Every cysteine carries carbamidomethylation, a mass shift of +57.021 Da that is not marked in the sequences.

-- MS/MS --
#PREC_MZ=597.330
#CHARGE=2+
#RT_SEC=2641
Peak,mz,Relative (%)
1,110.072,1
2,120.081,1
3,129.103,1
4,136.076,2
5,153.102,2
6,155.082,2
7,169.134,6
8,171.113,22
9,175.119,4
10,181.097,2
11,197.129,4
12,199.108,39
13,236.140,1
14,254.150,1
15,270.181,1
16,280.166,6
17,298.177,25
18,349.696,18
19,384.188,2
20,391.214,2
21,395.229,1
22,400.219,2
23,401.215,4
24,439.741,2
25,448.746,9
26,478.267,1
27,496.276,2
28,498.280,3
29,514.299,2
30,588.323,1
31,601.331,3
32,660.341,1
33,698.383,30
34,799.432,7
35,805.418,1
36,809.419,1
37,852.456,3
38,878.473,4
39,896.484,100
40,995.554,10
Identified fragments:
175.119 y1 +R
401.215 y3 +PE
514.299 y4 +L
601.331 y5 +S
698.383 y6 +P
349.696 y6^2+
799.432 y7 +T
400.219 y7^2+
896.484 y8 +P
448.746 y8^2+
995.554 y9 +V
498.280 y9^2+
199.108 b2 +TP
298.177 b3 +V
395.229 b4 +P
496.276 b5 +T
384.188 y3-NH3
391.214 y7-H2O^2+
878.473 y8-H2O
439.741 y8-H2O^2+
181.097 b2-H2O
280.166 b3-H2O
478.267 b5-H2O
171.113 a2
270.181 a3
588.323 parent-H2O^2+
169.134 internal PV-CO
197.129 internal PV
Possible peptides:
  TPVPTPSLPER [near certain, 99%]
Molecular formula: C53H88N14O17
Calculated monoisotopic mass: 1192.6452 Da
Explained intensity: 95%
Species: Homo sapiens
Order taken from the database: T1-P2, P9-E10

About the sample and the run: Sample species: Homo sapiens. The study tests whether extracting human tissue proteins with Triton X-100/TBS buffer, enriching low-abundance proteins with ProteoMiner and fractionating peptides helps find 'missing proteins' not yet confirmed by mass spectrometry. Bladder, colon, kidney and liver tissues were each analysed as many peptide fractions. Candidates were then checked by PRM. The sample: material: kidney tissue; method: LC-MS/MS, Q Exactive HF. How were the ions fragmented? By HCD.